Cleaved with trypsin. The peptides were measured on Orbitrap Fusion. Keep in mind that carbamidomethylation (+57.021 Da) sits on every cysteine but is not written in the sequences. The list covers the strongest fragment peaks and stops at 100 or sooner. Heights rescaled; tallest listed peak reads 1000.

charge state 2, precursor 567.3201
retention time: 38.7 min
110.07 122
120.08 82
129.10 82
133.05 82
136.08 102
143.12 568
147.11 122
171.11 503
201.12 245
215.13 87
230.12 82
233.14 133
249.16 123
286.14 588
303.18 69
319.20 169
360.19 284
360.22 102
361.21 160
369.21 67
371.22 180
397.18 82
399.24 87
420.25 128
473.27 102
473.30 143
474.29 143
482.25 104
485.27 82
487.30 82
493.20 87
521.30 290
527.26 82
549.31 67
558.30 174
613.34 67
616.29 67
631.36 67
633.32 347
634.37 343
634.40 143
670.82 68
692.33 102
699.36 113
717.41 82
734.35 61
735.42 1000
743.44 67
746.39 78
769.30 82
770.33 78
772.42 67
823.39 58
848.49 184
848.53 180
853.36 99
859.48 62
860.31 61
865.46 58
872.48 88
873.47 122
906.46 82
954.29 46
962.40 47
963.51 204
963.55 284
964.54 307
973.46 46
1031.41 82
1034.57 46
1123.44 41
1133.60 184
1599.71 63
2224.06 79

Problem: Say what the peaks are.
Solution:
129.10  y1-H2O
143.12  a2
147.11  y1
171.11  b2
201.12  y2-NH3
286.14  b3
319.20  y3
420.25  y4
473.27  y9-H2O²⁺
482.25  b5-H2O
521.30  y5
634.37  y6
717.41  y7-H2O
735.42  y7
848.49  y8
963.55  y9

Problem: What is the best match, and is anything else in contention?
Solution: GLDITLTTTAK
ID confidence: almost certain, 99%

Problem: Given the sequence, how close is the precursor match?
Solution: m/z (calc) = 567.3243; error = -7.3 ppm.

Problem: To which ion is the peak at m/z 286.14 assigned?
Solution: It is b3 at m/z 286.14: the first 3 residues (GLD), charge 1+.

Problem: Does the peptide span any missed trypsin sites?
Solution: None were missed.

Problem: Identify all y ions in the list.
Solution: y1, y3, y4, y5, y6, y7, y8 and y9.